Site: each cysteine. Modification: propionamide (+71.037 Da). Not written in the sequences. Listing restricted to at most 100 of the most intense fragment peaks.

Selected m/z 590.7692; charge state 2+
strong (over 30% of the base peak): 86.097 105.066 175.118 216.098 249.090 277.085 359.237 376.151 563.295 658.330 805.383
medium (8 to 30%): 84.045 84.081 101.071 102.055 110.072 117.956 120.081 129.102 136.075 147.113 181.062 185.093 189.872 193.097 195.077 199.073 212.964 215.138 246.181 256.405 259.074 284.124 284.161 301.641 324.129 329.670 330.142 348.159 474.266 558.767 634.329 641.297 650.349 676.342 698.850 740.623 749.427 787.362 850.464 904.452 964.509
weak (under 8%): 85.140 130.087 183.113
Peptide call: M[Oxidation]EVEW[Oxidation]DALR - very likely, 90%
Elemental formula: C50H77N13O18S | Monoisotopic mass: 1179.5230 Da | Precursor mass error: +0.7 ppm | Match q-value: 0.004 | Neutral mass: 1179.524 Da
Marked peaks:
175.118 → y1 +R
359.237 → y3 +AL
474.266 → y4 +D
676.342 → y5 +W[Oxidation]
805.383 → y6 +E
904.452 → y7 +V
277.085 → b2 +M[Oxidation]E
376.151 → b3 +V
658.330 → y5-H2O
329.670 → y5-H2O++
787.362 → y6-H2O
259.074 → b2-H2O
249.090 → a2
348.159 → a3
558.767 → p-CH4SO++
84.045 → imm(E-H2O)
86.097 → imm(L/I)
102.055 → imm(E)

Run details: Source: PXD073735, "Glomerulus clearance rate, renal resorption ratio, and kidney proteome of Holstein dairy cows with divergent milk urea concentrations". The sample analysed here came from Bos taurus. Sample details: strain: German Holstein; material: kidney cortex and medulla; medium: total mixed ration, 15% crude protein. Cleavage enzyme: trypsin. Spectrometer: Q Exactive HF.